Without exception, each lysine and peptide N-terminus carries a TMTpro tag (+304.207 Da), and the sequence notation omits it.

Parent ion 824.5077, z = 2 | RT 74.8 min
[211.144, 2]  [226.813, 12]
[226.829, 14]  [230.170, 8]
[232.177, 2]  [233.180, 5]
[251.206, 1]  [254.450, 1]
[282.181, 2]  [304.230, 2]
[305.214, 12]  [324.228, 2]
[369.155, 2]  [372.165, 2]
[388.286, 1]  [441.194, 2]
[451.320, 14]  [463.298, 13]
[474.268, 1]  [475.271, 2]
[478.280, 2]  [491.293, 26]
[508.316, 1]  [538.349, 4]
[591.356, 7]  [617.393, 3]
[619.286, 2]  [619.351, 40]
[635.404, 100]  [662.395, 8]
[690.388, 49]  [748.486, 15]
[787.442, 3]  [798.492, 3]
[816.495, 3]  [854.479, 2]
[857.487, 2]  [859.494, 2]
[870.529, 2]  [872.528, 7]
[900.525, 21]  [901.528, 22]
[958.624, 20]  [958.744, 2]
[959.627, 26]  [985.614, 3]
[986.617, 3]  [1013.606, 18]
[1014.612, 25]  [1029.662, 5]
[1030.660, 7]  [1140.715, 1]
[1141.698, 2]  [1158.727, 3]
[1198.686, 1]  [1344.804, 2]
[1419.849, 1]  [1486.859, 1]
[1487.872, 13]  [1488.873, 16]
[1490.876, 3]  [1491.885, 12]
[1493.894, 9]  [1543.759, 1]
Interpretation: WQAPIIPSK [0.99]
Formula: C66[13C]14H128N14[15N]4O18
Monoisotopic mass: 1647.0005 Da
Mass error: +0.2 ppm
Explained intensity: 67%
Bonds covered: 8 of 8
Protein match: Cupin type-2 domain-containing protein (Bd0870, Q6MPI3)
Taxon: Bdellovibrio bacteriovorus
Measured neutral mass: 1647.001 Da
Stretches of unproven order: none
Peaks accounted for: 211.144 internal PI, 282.181 internal API, 305.214 intact tag, 324.228 internal PII, 451.320 y1, 463.298 a1, 491.293 b1, 508.316 internal PIIPS, 538.349 y2, 591.356 a2, 617.393 y3-H2O, 619.351 b2, 635.404 y3, 662.395 a3, 690.388 b3, 748.486 y4, 787.442 b4, 872.528 a5, 900.525 b5, 901.528 b5 M+1, 958.624 y6, 985.614 a6, 986.617 a6 M+1, 1013.606 b6, 1029.662 y7

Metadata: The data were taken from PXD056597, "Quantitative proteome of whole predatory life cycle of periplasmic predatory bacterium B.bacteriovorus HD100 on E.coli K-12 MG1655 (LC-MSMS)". Origin (species): Bdellovibrio bacteriovorus HD100. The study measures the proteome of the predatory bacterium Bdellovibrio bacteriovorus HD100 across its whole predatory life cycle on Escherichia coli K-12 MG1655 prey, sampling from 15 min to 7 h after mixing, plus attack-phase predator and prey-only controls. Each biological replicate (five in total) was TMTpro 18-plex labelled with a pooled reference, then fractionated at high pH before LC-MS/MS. Sample conditions: strain: HD100 and K-12 MG1655; material: cell pellet; genotype: wild type; medium: Ca/HEPES buffer. Digestion was done with trypsin. Measurements were performed with Orbitrap Fusion Lumos as the instrument.